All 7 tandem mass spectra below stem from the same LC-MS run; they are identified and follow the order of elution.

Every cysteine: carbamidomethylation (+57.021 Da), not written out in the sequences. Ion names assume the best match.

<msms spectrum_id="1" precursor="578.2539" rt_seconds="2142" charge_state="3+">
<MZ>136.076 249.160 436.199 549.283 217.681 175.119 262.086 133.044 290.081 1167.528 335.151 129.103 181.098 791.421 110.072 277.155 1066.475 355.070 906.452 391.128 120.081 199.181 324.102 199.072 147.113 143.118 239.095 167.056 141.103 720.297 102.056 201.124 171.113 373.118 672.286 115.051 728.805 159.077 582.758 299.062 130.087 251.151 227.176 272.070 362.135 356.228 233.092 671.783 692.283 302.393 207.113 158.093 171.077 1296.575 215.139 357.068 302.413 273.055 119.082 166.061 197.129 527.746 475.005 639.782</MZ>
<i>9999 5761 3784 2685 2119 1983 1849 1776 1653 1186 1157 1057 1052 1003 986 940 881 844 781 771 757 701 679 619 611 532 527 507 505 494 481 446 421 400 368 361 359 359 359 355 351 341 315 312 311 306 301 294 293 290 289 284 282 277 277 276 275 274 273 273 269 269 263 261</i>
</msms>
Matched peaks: 175.119 (y1), 335.151 (y2), 436.199 (y3), 549.283 (y4), 791.421 (y5), 906.452 (y6), 1066.475 (y7), 1167.528 (y8), 1296.575 (y9), 728.805 (y10^2), 277.155 (b2), 158.093 (y1-17), 639.782 (y9-18^2), 720.297 (y10-17^2), 249.160 (a2), 197.129 (int LT-18), 215.139 (int LT), 262.086 (int TC), 272.070 (int CE-18), 290.081 (int CE), 324.102 (int YC), 356.228 (int K(+114.04)L), 373.118 (int CET-18), 391.128 (int CET), 102.056 (imm E), 133.044 (imm C(cam)), 136.076 (imm Y)
Rank 1: LYCETCDK(+114.04)LTCR
Estimated confidence: 0.99
Not ruled out: none in contention
Calculated mass: 1731.7379 Da; Mass error: +1.2 ppm; Order not shown by the fragments: L1-Y2

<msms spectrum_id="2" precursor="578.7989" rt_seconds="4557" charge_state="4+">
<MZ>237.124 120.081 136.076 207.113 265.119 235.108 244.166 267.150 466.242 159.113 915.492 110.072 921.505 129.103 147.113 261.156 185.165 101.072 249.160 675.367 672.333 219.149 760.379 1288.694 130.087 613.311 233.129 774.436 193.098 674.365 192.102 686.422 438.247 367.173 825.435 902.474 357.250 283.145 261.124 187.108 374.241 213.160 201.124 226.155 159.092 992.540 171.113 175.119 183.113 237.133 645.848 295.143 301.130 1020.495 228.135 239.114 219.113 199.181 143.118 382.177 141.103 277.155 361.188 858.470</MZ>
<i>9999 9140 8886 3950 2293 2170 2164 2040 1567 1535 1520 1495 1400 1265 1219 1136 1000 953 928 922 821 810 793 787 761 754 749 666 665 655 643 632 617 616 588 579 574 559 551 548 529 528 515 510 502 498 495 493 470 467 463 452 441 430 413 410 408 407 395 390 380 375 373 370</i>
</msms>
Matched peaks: 147.113 (y1), 244.166 (y2), 357.250 (y3), 686.422 (y5), 858.470 (y7), 915.492 (y8), 1288.694 (y11), 265.119 (b2), 129.103 (y1-18), 130.087 (y1-17), 226.155 (y2-18), 237.124 (a2), 143.118 (int LG-28), 171.113 (int LG), 228.135 (int LGG), 233.129 (int PY-28), 237.133 (int HV), 239.114 (int TH), 249.160 (int YL-28), 261.124 (int PY), 267.150 (int FF-28), 277.155 (int YL), 295.143 (int FF), 367.173 (int GATH), 110.072 (imm H), 120.081 (imm F), 136.076 (imm Y)
Rank 1: TYFFGATHVPYLGGDSK(+114.04)LPK
Estimated confidence: 0.90
Not ruled out: none in contention
Calculated mass: 2311.1637 Da; Mass error: +1.2 ppm; Order not shown by the fragments: T1-Y2, F3-V9, P10-L12, G14-D15, S16-K17

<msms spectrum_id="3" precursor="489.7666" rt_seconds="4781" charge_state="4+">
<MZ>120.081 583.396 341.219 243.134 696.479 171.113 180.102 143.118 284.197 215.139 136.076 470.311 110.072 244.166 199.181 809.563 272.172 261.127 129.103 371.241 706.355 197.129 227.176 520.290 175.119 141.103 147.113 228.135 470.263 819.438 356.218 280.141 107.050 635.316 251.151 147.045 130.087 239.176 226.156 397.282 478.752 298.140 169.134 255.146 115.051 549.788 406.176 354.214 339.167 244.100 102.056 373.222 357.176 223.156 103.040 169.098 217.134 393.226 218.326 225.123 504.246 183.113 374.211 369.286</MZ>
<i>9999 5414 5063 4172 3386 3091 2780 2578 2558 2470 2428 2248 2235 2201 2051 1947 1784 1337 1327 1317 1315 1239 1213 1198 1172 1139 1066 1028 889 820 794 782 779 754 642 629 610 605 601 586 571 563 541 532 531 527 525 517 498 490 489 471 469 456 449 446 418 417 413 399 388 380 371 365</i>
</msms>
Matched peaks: 175.119 (y1), 272.172 (y2), 373.222 (y3), 520.290 (y4), 635.316 (y5), 706.355 (y6), 819.438 (y7), 478.752 (y8^2), 549.788 (y10^2), 261.127 (b2), 374.211 (b3), 255.146 (y2-17), 197.129 (b2-64), 280.141 (int AAH), 393.226 (int IAAH), 102.056 (imm E), 110.072 (imm H), 120.081 (imm F)
Rank 1: LM(+15.99)IEK(+114.04)IAAHLADFTPR
Estimated confidence: 0.99
Not ruled out: none in contention
Calculated mass: 1955.0299 Da; Mass error: +3.8 ppm; Order not shown by the fragments: L1-M2, E4-I6
Probable co-eluting peptide: AVIILVPVR (2+, m/z 490.34): 171.113 (b2), 284.197 (b3), 371.241 (y3), 397.282 (b4), 470.311 (y4), 583.396 (y5), 696.479 (y6), 809.563 (y7)

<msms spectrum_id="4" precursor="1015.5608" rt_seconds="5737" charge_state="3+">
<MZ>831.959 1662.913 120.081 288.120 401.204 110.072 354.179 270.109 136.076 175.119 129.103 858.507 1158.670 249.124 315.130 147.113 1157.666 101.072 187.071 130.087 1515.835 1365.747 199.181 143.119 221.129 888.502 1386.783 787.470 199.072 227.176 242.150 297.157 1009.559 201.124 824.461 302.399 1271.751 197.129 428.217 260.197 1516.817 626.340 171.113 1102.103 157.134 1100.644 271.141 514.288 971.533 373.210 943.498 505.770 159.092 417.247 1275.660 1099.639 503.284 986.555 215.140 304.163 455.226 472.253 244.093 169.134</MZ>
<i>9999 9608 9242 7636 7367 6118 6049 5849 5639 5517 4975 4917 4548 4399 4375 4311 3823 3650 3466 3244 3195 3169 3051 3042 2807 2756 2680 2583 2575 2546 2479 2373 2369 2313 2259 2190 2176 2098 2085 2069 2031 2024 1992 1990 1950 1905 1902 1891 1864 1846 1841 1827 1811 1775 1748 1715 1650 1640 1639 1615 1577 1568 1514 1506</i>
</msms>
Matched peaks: 147.113 (y1), 260.197 (y2), 503.284 (y4), 373.210 (y6^2), 986.555 (y8), 1099.639 (y9), 1365.747 (y11), 1662.913 (y14), 831.959 (y14^2), 888.502 (y15^2), 1102.103 (y19^2), 472.253 (b3), 129.103 (y1-18), 130.087 (y1-17), 354.179 (b2-17), 455.226 (b3-17), 824.461 (b7-18), 505.770 (b9-18^2), 626.340 (b11-18^2), 101.072 (a1), 1009.559 (p-18^3), 315.130 (int GEQ), 428.217 (int GEQL), 110.072 (imm H), 1100.644 (y9 M+1)
Rank 1: QK(+114.04)TISAVGEQLLPTVEHLQLELDQLK
Estimated confidence: 0.90
Not ruled out: none in contention
Calculated mass: 3043.6554 Da; Mass error: +1.7 ppm; Order not shown by the fragments: Q1-T3, I4-V7, G8-L11, P13-V15, E16-H17, Q19-L20, E21-L22, D23-Q24

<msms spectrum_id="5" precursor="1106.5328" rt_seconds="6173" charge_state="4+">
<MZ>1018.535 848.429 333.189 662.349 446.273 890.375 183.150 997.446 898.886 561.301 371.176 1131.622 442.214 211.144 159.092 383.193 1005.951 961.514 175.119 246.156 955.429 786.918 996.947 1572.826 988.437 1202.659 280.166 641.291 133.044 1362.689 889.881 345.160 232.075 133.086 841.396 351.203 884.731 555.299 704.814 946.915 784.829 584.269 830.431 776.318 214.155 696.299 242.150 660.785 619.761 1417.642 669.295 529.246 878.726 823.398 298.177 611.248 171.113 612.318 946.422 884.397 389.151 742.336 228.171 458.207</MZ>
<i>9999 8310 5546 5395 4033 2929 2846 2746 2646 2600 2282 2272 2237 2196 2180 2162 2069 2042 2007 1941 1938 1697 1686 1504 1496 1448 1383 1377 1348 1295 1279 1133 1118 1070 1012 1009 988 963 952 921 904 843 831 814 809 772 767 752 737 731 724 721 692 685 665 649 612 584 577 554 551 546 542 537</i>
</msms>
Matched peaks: 175.119 (y1), 246.156 (y2), 333.189 (y3), 446.273 (y4), 561.301 (y5), 662.349 (y6), 848.429 (y7), 961.514 (y8), 1018.535 (y9), 1131.622 (y10), 1202.659 (y11), 1362.689 (y12), 1572.826 (y14), 786.918 (y14^2), 830.431 (y15^2), 242.150 (b2), 619.761 (b10^2), 669.295 (b11^2), 704.814 (b12^2), 784.829 (b13^2), 898.886 (b15^2), 955.429 (b16^2), 1005.951 (b17^2), 884.397 (b24^3), 611.248 (b10-17^2), 660.785 (b11-17^2), 696.299 (b12-17^2), 776.318 (b13-17^2), 889.881 (b15-18^2), 890.375 (b15-17^2), 946.422 (b16-18^2), 946.915 (b16-17^2), 996.947 (b17-18^2), 997.446 (b17-17^2), 1417.642 (b26-17^2), 214.155 (a2), 171.113 (int VA), 183.150 (int PL-28), 211.144 (int PL), 232.075 (int AC), 280.166 (int LSP-18), 298.177 (int LSP), 345.160 (int ACL), 371.176 (int PLC), 383.193 (int PLGD), 389.151 (int CLD), 442.214 (int PLCA), 458.207 (int SPLC), 555.299 (int PLCAI), 584.269 (int PLGDSN), 612.318 (int PLCAIG), 133.044 (imm C(cam)), 159.092 (imm W), 884.731 (b24^3 M+1)
Rank 1: QISHTEM(+15.99)EHEVACLDITPLGDSNGLSPLCAIGLWTDISAR
Estimated confidence: 0.99
Not ruled out: none in contention
Calculated mass: 4422.0930 Da; Mass error: +2.0 ppm; Order not shown by the fragments: Q1-I2, S3-E10, L14-D15, P18-G24, P27-L28

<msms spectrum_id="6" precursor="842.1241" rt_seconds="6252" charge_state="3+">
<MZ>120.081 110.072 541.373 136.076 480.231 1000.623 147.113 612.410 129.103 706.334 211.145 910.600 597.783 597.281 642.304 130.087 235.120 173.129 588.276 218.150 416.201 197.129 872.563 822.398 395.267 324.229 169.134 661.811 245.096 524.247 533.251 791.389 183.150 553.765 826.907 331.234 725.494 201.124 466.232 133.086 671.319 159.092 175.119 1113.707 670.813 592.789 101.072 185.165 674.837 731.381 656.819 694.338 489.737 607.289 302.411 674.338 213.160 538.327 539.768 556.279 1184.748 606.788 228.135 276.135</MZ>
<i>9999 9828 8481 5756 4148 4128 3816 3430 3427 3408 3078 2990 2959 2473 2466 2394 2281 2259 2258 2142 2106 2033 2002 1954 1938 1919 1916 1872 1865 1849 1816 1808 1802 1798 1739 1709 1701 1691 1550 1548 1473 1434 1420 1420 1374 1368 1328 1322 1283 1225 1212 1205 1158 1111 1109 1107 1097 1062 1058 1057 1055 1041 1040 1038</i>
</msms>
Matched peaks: 147.113 (y1), 218.150 (y2), 331.234 (y3), 541.373 (y5), 612.410 (y6), 725.494 (y7), 872.563 (y8), 1000.623 (y10), 1113.707 (y11), 1184.748 (y12), 822.398 (b8), 480.231 (b9^2), 553.765 (b10^2), 597.281 (b11^2), 670.813 (b12^2), 706.334 (b13^2), 791.389 (b15^2), 826.907 (b16^2), 129.103 (y1-18), 130.087 (y1-17), 201.124 (y2-17), 588.276 (b11-18^2), 661.811 (b12-18^2), 101.072 (a2), 183.150 (int PL-28), 211.145 (int PL), 235.120 (int PH), 276.135 (int GAF), 324.229 (int PLL), 395.267 (int LAPL), 694.338 (int PHM(+15.99)QAL), 110.072 (imm H), 120.081 (imm F), 597.783 (b11^2 M+1), 671.319 (b12^2 M+1)
Rank 1: GAPHM(+15.99)QALHFSFALGAFLAPLLAK
Estimated confidence: 0.99
Not ruled out: none in contention
Calculated mass: 2523.3461 Da; Mass error: +1.7 ppm; Order not shown by the fragments: G1-L8, P20-L21

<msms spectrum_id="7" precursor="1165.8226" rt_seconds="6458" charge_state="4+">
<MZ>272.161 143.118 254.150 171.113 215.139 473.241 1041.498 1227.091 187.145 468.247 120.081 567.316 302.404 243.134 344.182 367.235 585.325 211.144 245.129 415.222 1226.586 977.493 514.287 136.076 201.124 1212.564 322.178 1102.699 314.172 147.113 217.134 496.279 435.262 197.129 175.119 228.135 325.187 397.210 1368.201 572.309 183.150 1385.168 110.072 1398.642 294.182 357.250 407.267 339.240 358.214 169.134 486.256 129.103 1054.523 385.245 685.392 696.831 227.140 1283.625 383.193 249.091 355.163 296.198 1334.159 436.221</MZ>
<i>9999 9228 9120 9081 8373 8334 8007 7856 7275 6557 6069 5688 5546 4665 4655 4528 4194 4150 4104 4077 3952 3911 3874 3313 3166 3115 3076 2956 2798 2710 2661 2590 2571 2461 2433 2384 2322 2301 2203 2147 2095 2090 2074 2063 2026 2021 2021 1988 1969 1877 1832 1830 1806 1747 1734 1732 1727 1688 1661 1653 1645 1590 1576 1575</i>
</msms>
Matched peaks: 147.113 (y1), 1041.498 (y8), 1212.564 (y10), 1398.642 (y11), 1226.586 (y20^2), 171.113 (b2), 272.161 (b3), 385.245 (b4), 514.287 (b5), 585.325 (b6), 129.103 (y1-18), 254.150 (b3-18), 367.235 (b4-18), 496.279 (b5-18), 567.316 (b6-18), 143.118 (a2), 357.250 (a4), 314.172 (int LEA), 344.182 (int TLE), 358.214 (int PFL), 415.222 (int TLEA), 473.241 (int PFLD), 572.309 (int PFLDV), 685.392 (int PFLDVL), 110.072 (imm H), 120.081 (imm F), 1227.091 (y20^2 M+1)
Rank 1: AVTLEAPFLDVLNTM(+15.99)M(+15.99)DTTLPLTLEELEEWGNPSSDEK(+114.04)HK
Estimated confidence: 0.90
Not ruled out: none in contention
Calculated mass: 4659.2248 Da; Mass error: +7.8 ppm; Order not shown by the fragments: A1-V2, P7-L20, P21-E29, G31-N32, P33-H39

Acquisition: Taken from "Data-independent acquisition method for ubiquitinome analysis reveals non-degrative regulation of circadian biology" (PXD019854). The biological source of the sample is Homo sapiens. The study develops a data-independent acquisition workflow for antibody-enriched diGly (ubiquitin remnant) peptides and applies it to TNF signaling and the circadian ubiquitinome in human cell lines. Conditions of this sample: strain: U2OS; material: cells; treatment: MG132 (proteasome inhibitor); dose: 10 µM; time: 4 h; medium: DMEM with 10% fetal bovine serum; extract: diGly (K-ε-GG) antibody enrichment; fraction: pool P1. The enzyme used for digestion was trypsin. Measured on Q Exactive (HCD).